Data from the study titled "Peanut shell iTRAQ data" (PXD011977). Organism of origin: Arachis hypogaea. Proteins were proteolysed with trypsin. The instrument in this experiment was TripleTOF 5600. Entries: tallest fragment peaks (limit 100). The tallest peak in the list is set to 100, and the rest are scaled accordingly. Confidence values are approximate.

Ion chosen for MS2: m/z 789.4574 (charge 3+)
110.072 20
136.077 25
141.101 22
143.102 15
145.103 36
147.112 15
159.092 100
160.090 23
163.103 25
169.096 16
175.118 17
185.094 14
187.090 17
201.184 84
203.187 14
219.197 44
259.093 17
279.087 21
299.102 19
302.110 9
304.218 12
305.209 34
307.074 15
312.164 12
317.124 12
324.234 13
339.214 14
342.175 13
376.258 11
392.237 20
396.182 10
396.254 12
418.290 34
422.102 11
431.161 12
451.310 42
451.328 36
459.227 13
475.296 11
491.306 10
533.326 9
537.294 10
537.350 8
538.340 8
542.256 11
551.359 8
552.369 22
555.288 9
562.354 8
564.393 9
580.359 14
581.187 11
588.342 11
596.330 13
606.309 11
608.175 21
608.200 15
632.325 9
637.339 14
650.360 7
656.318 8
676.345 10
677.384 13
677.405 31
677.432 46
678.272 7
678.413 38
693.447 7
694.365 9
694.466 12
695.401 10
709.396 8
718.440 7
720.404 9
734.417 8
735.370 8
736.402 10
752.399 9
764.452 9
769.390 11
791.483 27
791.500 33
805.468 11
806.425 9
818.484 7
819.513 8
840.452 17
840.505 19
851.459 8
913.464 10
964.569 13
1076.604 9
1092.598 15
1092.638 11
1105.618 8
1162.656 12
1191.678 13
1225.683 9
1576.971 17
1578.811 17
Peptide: IPIINPSTQQVVGDIPAATK[+304.2054]
Confidence: moderate
What each peak is:
m/z 324.23: b3+
m/z 339.21: y4-NH3++
m/z 396.25: y5++
m/z 451.31: y1+
m/z 551.36: b5+
m/z 552.37: y2+
m/z 588.34: y9++
m/z 677.41: y4-NH3+
m/z 791.50: y5+
m/z 818.48: b8-H2O+
m/z 851.46: y14-NH3++
m/z 964.57: b9+
m/z 1092.60: b10+
m/z 1191.68: b11+